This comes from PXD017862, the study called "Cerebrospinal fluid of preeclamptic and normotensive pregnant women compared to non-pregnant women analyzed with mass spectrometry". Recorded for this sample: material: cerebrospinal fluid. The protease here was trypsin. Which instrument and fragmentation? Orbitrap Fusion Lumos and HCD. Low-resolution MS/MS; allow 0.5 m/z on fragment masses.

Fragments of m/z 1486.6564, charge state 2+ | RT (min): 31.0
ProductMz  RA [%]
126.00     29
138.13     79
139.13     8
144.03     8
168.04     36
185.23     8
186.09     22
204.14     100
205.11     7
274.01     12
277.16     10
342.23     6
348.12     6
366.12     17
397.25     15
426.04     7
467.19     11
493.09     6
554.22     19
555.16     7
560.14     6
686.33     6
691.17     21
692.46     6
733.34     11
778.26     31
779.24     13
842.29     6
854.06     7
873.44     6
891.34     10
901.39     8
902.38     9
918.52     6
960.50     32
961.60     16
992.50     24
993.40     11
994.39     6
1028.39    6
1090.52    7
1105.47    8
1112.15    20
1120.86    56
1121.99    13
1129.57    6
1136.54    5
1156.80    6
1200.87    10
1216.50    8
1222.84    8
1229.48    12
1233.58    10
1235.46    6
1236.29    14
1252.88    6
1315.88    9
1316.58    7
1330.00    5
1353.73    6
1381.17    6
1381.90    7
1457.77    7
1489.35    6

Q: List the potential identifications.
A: LVESSGC[Carbamidomethyl]PALDC[Carbamidomethyl]PESHQITLSHSC[Carbamidomethyl]C[Carbamidomethyl]K
Probability: 99%
Other possibilities: nothing close

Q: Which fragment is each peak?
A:
a2	185.23
b3	342.23
y3	467.19
y4	554.22
y4 iso1	555.16
y5	691.17
b7	733.34
y6	778.26
y6 iso1	779.24
y7	891.34
b9	901.39
y8	992.50
y8 iso1	993.40
y9	1105.47
y19++	1120.86
b11	1129.57
y10-NH3	1216.50
y21++	1229.48
y10	1233.58
y11-NH3	1353.73
y12	1457.77

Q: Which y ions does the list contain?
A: y3, y4, y5, y6, y7, y8, y9, y10, y12, y19 and y21.

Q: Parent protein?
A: Protein kinase C-binding protein NELL2 (NELL2, Q99435), residues 368 to 393.

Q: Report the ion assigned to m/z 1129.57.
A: That peak, m/z 1129.57, is b11: the first 11 residues (LVESSGCPALD), charge 1+.

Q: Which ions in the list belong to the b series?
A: b3, b7, b9 and b11.